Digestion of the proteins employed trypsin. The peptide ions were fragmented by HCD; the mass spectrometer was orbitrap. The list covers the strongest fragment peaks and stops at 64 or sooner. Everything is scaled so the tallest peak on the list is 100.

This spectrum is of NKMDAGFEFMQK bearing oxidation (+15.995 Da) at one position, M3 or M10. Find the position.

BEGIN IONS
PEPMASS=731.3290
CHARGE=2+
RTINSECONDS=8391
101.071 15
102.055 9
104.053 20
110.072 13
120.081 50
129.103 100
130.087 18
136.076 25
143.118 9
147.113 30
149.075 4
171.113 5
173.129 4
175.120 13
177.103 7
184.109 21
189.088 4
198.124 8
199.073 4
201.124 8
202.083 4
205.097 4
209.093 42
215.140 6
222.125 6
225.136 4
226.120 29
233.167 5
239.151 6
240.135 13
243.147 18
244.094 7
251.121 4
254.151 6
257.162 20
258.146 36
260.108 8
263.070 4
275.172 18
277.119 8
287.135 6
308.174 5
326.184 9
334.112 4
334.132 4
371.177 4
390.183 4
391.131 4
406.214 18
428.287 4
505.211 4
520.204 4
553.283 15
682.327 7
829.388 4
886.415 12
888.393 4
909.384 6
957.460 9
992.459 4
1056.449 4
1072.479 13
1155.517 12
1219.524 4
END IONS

M3 is the modified position, so the peptide reads NKM[Oxidation]DAGFEFMQK. y_3 at 406.214, y_4 at 553.283 and y_9 at 1072.479 can be matched with the modification on M3, but not with it on M10.

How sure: 0.99
Fragment assignments: 101.071 (Imm-Q) | 102.055 (Imm-E) | 104.053 (Imm-M) | 120.081 (Imm-F) | 129.103 (y_1-H2O) | 130.087 (y_1-NH3) | 147.113 (y_1) | 177.103 (int GF-CO) | 205.097 (int GF) | 225.136 (b_2-H2O) | 226.120 (b_2-NH3) | 243.147 (b_2) | 244.094 (int DAG) | 257.162 (y_2-H2O) | 258.146 (y_2-NH3) | 260.108 (int MQ) | 263.070 (int M[Oxidation]D) | 275.172 (y_2) | 277.119 (int FE) | 326.184 (b_3-CH4SO) | 390.183 (b_3) | 391.131 (int M[Oxidation]DAG) | 406.214 (y_3) | 505.211 (b_4) | 553.283 (y_4) | 682.327 (y_5) | 829.388 (y_6) | 886.415 (y_7) | 909.384 (b_8) | 957.460 (y_8) | 1056.449 (b_9) | 1072.479 (y_9) | 1155.517 (y_10-CH4SO) | 1219.524 (y_10)